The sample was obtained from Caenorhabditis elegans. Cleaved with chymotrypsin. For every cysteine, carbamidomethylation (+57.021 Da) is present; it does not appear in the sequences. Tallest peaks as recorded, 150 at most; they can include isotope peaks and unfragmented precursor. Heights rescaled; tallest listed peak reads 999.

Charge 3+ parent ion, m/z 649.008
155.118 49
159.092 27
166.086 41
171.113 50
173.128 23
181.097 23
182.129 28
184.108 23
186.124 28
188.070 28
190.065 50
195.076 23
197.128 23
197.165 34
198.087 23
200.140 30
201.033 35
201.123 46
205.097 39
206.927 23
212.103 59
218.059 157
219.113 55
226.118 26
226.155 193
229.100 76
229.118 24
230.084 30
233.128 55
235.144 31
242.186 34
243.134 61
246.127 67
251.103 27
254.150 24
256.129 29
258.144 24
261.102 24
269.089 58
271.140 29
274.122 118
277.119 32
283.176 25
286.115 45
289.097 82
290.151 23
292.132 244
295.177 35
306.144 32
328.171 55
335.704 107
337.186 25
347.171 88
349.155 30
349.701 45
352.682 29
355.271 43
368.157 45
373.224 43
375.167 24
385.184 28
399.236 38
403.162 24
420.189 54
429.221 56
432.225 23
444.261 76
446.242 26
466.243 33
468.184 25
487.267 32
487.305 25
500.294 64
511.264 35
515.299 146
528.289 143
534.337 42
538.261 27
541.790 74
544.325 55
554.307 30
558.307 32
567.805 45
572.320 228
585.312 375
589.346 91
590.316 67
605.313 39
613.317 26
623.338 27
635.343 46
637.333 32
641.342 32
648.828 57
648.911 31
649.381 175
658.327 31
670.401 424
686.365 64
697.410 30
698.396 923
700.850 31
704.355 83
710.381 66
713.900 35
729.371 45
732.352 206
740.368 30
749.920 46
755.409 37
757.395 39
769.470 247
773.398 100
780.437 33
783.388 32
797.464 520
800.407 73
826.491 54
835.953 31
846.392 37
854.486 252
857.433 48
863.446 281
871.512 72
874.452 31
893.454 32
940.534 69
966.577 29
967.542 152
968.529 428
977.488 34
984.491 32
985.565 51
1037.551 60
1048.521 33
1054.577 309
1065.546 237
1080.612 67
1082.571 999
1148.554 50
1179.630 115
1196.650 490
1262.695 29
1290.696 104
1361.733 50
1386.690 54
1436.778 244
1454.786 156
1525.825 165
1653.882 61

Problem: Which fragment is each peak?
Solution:
292.132,y2 +CL
349.155,y3 +G
420.189,y4 +A
863.446,y8
432.225,y8^2
977.488,y9 +N
1148.554,y11 +GN
328.171,b3 +NGR
429.221,b4 +T
528.289,b5 +V
585.312,b6 +G
698.396,b7 +I
349.701,b7^2
797.464,b8 +V
399.236,b8^2
854.486,b9 +G
968.529,b10 +N
1082.571,b11 +N
541.790,b11^2
1179.630,b12 +P
590.316,b12^2
1454.786,b14 +KF
1525.825,b15 +A
1653.882,b17 +AG
274.122,y2-H2O
700.850,y14-NH3^2
511.264,b5-NH3
780.437,b8-NH3
1065.546,b11-NH3
1290.696,b13-NH3
1436.778,b14-H2O
500.294,a5
670.401,a7
769.470,a8
826.491,a9
940.534,a10
1054.577,a11
171.113,int. GI
173.128,int. TV-CO
184.108,int. NP-CO
190.065,int. GC-CO
201.123,int. TV
212.103,int. NP
218.059,int. GC
219.113,int. FA
226.155,int. PK
258.144,int. TVG
271.140,int. VGN
286.115,int. GNN
289.097,int. AGC
290.151,int. FAA
347.171,int. FAAG
373.224,int. PKF
385.184,int. VGNN
444.261,int. PKFA
487.267,int. NPKF
515.299,int. PKFAA
572.320,int. PKFAAG

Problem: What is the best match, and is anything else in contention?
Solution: NGRTVGIVGNNPKFAAGCL - almost certain, 99%

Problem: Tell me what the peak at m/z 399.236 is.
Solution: Peak at m/z 399.236, assigned b8^2: the first 8 residues (NGRTVGIV), charge 2+.

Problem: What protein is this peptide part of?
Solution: Propionyl-CoA carboxylase beta chain, mitochondrial (pccb-1, Q20676), residues 344 to 362.

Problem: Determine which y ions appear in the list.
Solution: y2, y3, y4, y8, y9 and y11.

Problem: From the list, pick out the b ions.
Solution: b3, b4, b5, b6, b7, b8, b9, b10, b11, b12, b14, b15 and b17.